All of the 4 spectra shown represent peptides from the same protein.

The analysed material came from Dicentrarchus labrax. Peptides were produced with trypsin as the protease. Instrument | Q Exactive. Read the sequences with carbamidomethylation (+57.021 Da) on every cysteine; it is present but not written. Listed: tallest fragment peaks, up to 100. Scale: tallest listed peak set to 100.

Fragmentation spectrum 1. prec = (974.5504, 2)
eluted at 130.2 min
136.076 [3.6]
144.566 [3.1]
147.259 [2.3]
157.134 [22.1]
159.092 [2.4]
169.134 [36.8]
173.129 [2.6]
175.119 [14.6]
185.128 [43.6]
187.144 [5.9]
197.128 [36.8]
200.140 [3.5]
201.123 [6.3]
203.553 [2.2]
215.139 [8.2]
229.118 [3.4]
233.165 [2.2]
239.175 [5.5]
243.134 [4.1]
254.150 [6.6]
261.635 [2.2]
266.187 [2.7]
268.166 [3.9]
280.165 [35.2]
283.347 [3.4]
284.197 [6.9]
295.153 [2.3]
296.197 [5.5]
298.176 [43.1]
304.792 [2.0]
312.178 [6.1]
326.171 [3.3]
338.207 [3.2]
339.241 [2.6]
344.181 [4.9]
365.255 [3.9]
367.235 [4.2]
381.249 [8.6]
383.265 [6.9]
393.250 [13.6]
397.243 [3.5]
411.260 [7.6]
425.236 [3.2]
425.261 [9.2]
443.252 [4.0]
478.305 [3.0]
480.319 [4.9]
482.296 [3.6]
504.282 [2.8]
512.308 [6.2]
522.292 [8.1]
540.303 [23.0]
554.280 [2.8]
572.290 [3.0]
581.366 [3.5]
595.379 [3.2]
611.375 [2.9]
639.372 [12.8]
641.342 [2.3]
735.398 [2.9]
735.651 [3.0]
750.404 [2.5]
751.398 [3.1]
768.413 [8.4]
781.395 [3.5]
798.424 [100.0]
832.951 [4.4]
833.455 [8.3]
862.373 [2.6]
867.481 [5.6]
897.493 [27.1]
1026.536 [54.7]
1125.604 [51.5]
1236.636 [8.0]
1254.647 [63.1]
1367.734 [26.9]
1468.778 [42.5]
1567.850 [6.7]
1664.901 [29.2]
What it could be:
- ALVPVTIEVEVPFELHR | 0.99
Peak identities:
- 157.134: a2
- 169.134: int. VP-CO
- 173.129: int. VT-CO
- 175.119: y1
- 185.128: b2
- 187.144: int. TI-CO
- 197.128: int. VP
- 201.123: int. VT
- 215.139: int. TI
- 229.118: int. EV
- 243.134: int. IE
- 266.187: b3-H2O
- 280.165: int. PVT-H2O
- 284.197: b3
- 295.153: y2-NH3
- 296.197: int. VPV
- 298.176: int. PVT
- 312.178: y2
- 326.171: int. EVP
- 344.181: int. TIE
- 381.249: b4
- 397.243: int. VPVT
- 411.260: int. PVTI
- 425.236: int. VEVP
- 425.261: y3
- 443.252: int. VTIE
- 480.319: b5
- 540.303: int. PVTIE
- 581.366: b6
- 639.372: int. PVTIEV
- 781.395: y6-NH3
- 798.424: y6
- 832.951: y14++
- 833.455: y14++ iso1
- 897.493: y7
- 1026.536: y8
- 1125.604: y9
- 1236.636: y10-H2O
- 1254.647: y10
- 1367.734: y11
- 1468.778: y12
- 1567.850: y13
- 1664.901: y14

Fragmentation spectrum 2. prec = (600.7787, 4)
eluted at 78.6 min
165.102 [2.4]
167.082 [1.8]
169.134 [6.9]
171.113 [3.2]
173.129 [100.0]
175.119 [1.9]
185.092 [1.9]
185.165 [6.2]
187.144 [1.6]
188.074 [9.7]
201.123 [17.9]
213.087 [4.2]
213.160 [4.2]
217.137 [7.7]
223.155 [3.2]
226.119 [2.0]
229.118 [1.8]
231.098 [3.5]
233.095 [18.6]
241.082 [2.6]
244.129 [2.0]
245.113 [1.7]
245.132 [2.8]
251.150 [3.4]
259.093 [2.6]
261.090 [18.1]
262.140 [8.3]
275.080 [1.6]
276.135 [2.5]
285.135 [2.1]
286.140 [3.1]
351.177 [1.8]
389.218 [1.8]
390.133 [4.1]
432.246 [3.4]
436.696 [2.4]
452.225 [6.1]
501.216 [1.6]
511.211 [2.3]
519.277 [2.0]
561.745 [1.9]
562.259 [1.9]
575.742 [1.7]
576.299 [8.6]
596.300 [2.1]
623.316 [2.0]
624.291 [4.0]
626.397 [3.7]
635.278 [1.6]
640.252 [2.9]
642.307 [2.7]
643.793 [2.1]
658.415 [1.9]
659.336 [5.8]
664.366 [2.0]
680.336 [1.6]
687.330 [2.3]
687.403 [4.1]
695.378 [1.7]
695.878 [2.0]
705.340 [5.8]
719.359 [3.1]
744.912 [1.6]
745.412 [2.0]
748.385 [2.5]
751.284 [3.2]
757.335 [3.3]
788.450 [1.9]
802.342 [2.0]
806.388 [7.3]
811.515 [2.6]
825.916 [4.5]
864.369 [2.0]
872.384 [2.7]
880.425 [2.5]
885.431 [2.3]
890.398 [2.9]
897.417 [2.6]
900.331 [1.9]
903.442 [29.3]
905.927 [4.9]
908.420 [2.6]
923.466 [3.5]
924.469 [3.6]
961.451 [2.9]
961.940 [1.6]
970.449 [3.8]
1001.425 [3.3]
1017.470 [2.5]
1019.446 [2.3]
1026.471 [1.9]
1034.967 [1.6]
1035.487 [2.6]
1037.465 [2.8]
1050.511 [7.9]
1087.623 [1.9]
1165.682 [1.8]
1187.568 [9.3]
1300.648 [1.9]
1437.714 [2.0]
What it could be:
- SIMEECGGVHIHFPTEGSGIDK | 0.99
Peak identities:
- 171.113: int. GI
- 173.129: a2
- 201.123: b2
- 213.087: int. TE-H2O
- 217.137: int. IM-CO
- 223.155: int. HI-CO
- 229.118: int. ID
- 231.098: int. TE
- 233.095: int. ME-CO
- 241.082: int. EE-H2O
- 244.129: y2-H2O
- 245.113: y2-NH3
- 245.132: int. IM
- 251.150: int. HI
- 259.093: int. EE
- 261.090: int. ME
- 262.140: y2
- 275.080: int. CGG
- 285.135: int. HF
- 286.140: int. GID
- 351.177: int. GGVH
- 390.133: int. MEE
- 432.246: y4
- 452.225: y9++
- 519.277: y5
- 576.299: y6
- 687.330: y7-H2O
- 705.340: y7
- 719.359: y13++
- 806.388: y8
- 825.916: y16++
- 885.431: y9-H2O
- 897.417: y17-NH3++
- 903.442: y9
- 905.927: y17++
- 961.451: y18-H2O++
- 961.940: y18-NH3++
- 970.449: y18++
- 1034.967: y19++
- 1050.511: y10
- 1187.568: y11
- 1300.648: y12
- 1437.714: y13

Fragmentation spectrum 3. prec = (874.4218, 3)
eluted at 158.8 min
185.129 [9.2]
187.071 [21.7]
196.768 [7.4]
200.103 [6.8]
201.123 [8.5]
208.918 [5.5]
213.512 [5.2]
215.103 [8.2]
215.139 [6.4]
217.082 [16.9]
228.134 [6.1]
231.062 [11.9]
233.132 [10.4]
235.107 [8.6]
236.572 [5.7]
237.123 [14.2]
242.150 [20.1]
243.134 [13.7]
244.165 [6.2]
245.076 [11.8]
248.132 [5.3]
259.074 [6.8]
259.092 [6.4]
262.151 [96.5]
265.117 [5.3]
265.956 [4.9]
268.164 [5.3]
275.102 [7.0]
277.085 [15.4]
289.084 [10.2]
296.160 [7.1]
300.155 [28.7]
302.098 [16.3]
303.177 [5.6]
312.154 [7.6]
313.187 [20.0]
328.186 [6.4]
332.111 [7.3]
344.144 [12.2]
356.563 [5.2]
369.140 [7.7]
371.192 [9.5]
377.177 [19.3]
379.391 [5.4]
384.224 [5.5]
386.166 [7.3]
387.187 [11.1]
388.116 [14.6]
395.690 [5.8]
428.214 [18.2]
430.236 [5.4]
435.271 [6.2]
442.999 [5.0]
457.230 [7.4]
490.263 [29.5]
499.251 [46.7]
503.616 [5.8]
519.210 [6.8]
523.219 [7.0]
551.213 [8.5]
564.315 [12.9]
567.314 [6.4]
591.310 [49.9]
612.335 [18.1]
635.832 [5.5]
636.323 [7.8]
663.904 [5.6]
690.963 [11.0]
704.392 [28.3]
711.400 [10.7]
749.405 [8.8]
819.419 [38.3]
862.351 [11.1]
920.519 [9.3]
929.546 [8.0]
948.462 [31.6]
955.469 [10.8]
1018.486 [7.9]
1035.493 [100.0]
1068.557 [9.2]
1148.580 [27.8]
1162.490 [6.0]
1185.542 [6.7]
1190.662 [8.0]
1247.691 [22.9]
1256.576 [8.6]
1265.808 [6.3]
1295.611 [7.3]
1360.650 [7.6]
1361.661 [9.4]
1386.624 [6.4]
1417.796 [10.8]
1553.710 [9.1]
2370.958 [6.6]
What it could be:
- DAIQAIVDELEEM(ox)ISEDITLDSR | 0.99
Peak identities:
- 185.129: int. AI
- 187.071: b2
- 200.103: int. QA
- 201.123: int. IS
- 215.103: int. VD
- 215.139: int. IT
- 217.082: int. SE
- 237.123: y4-NH3++
- 242.150: int. IQ
- 243.134: int. EL
- 245.076: int. DE
- 259.074: int. EM(ox)-H2O
- 259.092: int. EE
- 262.151: y2
- 277.085: int. EM(ox)
- 296.160: y5++
- 300.155: b3
- 313.187: int. AIQ
- 328.186: int. IVD
- 332.111: int. SED
- 344.144: int. VDE
- 377.177: y3
- 384.224: int. AIQA
- 428.214: b4
- 457.230: int. IVDE
- 490.263: y4
- 499.251: b5
- 519.210: int. LEEM(ox)
- 591.310: y5
- 612.335: b6
- 704.392: y6
- 711.400: b7
- 819.419: y7
- 948.462: y8
- 955.469: b9
- 1035.493: y9
- 1068.557: b10
- 1148.580: y10
- 1295.611: y11
- 1360.650: y12-CH4SO
- 1361.661: y12-CH4SO iso1
- 1553.710: y13

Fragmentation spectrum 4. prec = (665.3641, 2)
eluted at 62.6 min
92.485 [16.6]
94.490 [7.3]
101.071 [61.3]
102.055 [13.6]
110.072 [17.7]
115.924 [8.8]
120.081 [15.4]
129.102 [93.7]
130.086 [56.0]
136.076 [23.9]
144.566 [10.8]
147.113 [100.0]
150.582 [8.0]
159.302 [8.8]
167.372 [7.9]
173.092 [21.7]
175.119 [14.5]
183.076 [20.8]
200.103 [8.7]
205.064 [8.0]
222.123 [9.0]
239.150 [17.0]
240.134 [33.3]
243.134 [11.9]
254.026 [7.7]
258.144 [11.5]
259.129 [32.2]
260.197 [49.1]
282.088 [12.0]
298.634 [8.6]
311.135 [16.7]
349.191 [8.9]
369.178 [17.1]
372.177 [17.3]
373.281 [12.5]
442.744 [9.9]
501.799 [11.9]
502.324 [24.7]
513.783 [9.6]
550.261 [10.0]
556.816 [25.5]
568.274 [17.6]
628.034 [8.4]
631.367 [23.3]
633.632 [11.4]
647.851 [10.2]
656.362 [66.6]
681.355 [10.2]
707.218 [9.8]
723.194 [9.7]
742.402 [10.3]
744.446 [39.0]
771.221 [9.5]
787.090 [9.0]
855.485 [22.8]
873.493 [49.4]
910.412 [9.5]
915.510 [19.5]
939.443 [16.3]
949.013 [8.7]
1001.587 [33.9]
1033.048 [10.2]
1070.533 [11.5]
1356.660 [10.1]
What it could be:
- EAQKELEELIK | 0.99
Peak identities:
- 101.071: imm. Q
- 102.055: a1
- 129.102: y1-H2O
- 130.086: y1-NH3
- 147.113: y1
- 173.092: a2
- 183.076: b2-H2O
- 200.103: int. AQ
- 240.134: int. KE-H2O
- 243.134: int. EL
- 258.144: int. KE
- 260.197: y2
- 311.135: b3-H2O
- 372.177: int. ELE
- 373.281: y3
- 502.324: y4
- 556.816: y9-NH3++
- 568.274: b5-H2O
- 631.367: y5
- 656.362: p-H2O++
- 681.355: b6-H2O
- 744.446: y6
- 855.485: y7-H2O
- 873.493: y7
- 939.443: b8-H2O
- 1001.587: y8
- 1070.533: b9

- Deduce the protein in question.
  Vigilin (hdlbpa, A0A8C4IMB9).

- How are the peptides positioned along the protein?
  SIMEECGGVHIHFPTEGSGIDK (676-697), EAQKELEELIK (783-793), ALVPVTIEVEVPFELHR (966-982), DAIQAIVDELEEMISEDITLDSR (1110-1132).

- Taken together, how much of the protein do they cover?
  Out of 1280 residues, 73; that is 6%.